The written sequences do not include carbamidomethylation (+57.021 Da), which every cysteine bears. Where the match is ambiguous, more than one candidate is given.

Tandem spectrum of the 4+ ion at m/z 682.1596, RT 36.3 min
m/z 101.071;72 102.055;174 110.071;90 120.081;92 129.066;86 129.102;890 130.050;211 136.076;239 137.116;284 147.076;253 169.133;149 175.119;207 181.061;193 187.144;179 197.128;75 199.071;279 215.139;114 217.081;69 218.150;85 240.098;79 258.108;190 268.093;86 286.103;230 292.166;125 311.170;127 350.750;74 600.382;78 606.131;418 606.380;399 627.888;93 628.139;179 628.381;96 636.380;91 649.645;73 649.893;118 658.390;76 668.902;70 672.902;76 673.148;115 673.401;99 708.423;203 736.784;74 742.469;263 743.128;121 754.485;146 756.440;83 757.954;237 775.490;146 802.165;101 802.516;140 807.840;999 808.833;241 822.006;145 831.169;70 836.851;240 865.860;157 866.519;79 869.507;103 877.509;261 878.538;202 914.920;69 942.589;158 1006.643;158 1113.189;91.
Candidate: [Carbamyl]-SSSPVNVKKLKVSELKEELKKRR
Estimated confidence: 0.99
Elemental formula: C118H213N37O36 | Theoretical neutral mass: 2724.5974 Da | Error: +4.4 ppm | Cleavages seen: 15 of 22 | From protein: Heterogeneous nuclear ribonucleoprotein U (HNRNPU, Q00839) | Species: Homo sapiens
Matched peaks:
807.840  y20+++
606.131  y20++++
606.380  y20++++ M+1
742.469  y18+++
836.851  y21+++
757.954  y12++
175.119  y1
708.423  y11++
878.538  y14++
628.139  y21++++ M+1
102.055  imm. E
1006.643  y16++
942.589  y15++
865.860  y22+++
775.490  y19+++
822.006  y13++
311.170  internal PVN
649.893  y22++++ M+1
627.888  y21++++
1113.189  y18++
756.440  b20+++
600.382  y9++
350.750  y5++
649.645  y22++++

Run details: Organism of origin: Homo sapiens. Sample details: strain: MCF-7; material: cell lysate; method: SILAC, Q Exactive; silac pair: MCF-7 vs MCF-7 control. Protease used: trypsin. Fragmentation = HCD.